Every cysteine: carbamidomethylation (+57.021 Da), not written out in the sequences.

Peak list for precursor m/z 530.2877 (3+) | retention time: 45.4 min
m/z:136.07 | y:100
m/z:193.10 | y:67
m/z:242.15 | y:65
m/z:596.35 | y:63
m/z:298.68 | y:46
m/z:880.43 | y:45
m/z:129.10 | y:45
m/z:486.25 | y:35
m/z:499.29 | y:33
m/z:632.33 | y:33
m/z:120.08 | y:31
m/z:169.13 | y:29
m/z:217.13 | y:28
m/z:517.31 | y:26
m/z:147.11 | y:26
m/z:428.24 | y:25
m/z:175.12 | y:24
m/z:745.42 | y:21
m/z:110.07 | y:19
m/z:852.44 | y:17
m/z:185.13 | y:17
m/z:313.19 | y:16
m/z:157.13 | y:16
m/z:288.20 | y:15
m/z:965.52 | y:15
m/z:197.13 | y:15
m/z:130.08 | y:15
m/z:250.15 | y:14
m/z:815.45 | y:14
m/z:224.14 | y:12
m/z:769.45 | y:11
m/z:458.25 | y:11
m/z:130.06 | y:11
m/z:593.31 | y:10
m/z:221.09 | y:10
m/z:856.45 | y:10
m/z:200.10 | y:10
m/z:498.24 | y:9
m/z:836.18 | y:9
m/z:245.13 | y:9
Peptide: RTPMPPAELPPVAGR, probability 0.90
Mods: none
Error: -9.0 ppm
Explained intensity: 28%
Backbone bonds with an ion: 5 of 14
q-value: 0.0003
Source protein: Putative Peptidase M48, Ste24p (NITMOv2_0851, A0A0K2G8I6)
Residues: 275-289
Protein's organism: Nitrospira moscoviensis
Precursor neutral mass: 1587.841 Da
Residues whose order the peaks leave open: R1-M4, P5-E8, P11-G14
Peak assignments: 175.12 -> y1, 499.29 -> y5, 250.15 -> y5^2+, 596.35 -> y6, 298.68 -> y6^2+, 486.25 -> b4, 880.43 -> b8, 458.25 -> a4, 852.44 -> a8

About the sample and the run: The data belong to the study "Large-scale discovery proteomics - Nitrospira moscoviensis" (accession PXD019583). organism=Nitrospira moscoviensis. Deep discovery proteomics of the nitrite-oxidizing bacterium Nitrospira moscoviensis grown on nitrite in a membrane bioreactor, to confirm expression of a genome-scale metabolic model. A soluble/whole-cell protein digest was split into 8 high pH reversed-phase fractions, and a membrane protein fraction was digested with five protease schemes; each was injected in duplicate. Sample conditions: run type: fraction series; strain: M-1; genome: NZ_CP011801.1; material: cells; medium: NOB mineral salts medium with nitrite; setting: membrane bioreactor, steady state; extract: soluble protein fraction, high pH reversed-phase fractionated; fraction: high pH fraction 5. Proteolysis was carried out with trypsin. Instrument for these spectra: Q Exactive.